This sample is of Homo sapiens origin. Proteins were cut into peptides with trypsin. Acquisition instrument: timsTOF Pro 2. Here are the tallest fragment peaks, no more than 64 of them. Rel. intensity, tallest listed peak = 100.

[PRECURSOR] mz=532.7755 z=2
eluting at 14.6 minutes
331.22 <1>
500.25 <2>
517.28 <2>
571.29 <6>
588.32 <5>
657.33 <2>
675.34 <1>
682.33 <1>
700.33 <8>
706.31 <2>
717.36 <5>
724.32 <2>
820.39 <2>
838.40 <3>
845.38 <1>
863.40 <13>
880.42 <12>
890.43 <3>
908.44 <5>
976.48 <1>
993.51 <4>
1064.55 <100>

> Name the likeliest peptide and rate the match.
ALYEAGERR
Certainty: 0.99
Could also be: none in contention

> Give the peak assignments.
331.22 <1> y2
500.25 <2> y4-NH3
517.28 <2> y4
571.29 <6> y5-NH3
588.32 <5> y5
657.33 <2> ?
675.34 <1> ?
682.33 <1> ?
700.33 <8> y6-NH3
706.31 <2> ?
717.36 <5> y6
724.32 <2> ?
820.39 <2> ?
838.40 <3> ?
845.38 <1> ?
863.40 <13> y7-NH3
880.42 <12> y7
890.43 <3> b8
908.44 <5> ?
976.48 <1> y8-NH3
993.51 <4> y8
1064.55 <100> precursor

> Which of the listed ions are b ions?
b8.